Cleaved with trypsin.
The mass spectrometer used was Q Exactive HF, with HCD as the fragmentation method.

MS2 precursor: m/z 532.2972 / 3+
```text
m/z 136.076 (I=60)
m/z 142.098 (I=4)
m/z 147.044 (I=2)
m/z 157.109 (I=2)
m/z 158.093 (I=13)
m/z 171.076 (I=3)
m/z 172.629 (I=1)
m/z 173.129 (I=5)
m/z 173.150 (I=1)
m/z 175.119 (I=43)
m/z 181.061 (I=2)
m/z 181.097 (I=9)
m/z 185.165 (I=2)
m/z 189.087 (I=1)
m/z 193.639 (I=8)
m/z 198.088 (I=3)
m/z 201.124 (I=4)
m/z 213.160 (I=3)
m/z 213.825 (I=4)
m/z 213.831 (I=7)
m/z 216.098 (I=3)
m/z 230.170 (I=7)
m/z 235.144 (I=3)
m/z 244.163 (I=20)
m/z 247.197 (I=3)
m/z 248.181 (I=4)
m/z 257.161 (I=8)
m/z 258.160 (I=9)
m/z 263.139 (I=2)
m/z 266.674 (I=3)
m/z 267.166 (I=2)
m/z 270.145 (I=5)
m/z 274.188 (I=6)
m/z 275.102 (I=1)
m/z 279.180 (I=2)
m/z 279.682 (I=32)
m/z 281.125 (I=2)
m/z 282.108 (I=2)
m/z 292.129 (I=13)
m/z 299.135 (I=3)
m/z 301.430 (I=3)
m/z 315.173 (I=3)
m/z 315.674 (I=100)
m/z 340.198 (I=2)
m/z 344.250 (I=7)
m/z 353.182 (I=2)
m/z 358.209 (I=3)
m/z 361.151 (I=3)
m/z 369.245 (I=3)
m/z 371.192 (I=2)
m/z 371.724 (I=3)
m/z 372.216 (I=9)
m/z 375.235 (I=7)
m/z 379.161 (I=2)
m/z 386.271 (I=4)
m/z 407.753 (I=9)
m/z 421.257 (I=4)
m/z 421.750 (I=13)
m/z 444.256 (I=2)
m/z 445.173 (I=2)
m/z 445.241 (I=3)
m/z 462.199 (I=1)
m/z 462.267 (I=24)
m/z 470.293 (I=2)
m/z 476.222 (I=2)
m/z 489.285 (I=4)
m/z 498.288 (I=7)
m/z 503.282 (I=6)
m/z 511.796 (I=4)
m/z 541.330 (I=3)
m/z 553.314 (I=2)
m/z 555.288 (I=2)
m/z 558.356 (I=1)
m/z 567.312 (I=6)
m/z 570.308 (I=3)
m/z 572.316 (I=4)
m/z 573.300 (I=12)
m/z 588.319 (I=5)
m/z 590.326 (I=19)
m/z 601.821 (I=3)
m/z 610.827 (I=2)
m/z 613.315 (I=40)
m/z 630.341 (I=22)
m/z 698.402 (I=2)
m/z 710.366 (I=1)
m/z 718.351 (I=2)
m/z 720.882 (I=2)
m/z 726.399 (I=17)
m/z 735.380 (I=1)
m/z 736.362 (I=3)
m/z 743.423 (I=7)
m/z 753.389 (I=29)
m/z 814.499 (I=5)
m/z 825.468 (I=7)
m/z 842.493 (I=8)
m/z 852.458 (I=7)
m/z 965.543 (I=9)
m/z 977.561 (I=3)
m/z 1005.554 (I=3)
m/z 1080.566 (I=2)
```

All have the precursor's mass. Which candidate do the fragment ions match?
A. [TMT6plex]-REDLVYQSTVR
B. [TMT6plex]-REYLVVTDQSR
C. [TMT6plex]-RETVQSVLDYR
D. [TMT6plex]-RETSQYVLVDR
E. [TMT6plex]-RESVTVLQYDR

The answer is A, [TMT6plex]-REDLVYQSTVR.

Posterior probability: 99%
Fragment annotation: 175.119 (y1), 274.188 (y2), 375.235 (y3), 462.267 (y4), 590.326 (y5), 753.389 (y6), 852.458 (y7), 965.543 (y8), 1080.566 (y9), 386.271 (b1), 193.639 (b1 2+), 258.160 (b2 2+), 630.341 (b3), 315.674 (b3 2+), 743.423 (b4), 372.216 (b4 2+), 842.493 (b5), 421.750 (b5 2+), 1005.554 (b6), 503.282 (b6 2+), 567.312 (b7 2+), 610.827 (b8 2+), 157.109 (y1-H2O), 158.093 (y1-NH3), 257.161 (y2-NH3), 358.209 (y3-NH3), 444.256 (y4-H2O), 445.241 (y4-NH3), 572.316 (y5-H2O), 573.300 (y5-NH3), 735.380 (y6-H2O), 736.362 (y6-NH3), 498.288 (b2-NH3), 613.315 (b3-NH3), 726.399 (b4-NH3), 825.468 (b5-NH3), 601.821 (b8-H2O 2+), 814.499 (a5), 977.561 (a6), 171.076 (internal ST-H2O), 173.129 (internal TV-CO), 185.165 (internal LV-CO), 189.087 (internal ST), 198.088 (internal QS-H2O), 201.124 (internal TV), 213.160 (internal LV), 216.098 (internal QS), 235.144 (internal VY-CO), 263.139 (internal VY), 292.129 (internal YQ), 361.151 (internal YQS-H2O), 379.161 (internal YQS), 136.076 (imm. Y), 230.170 (cleaved tag)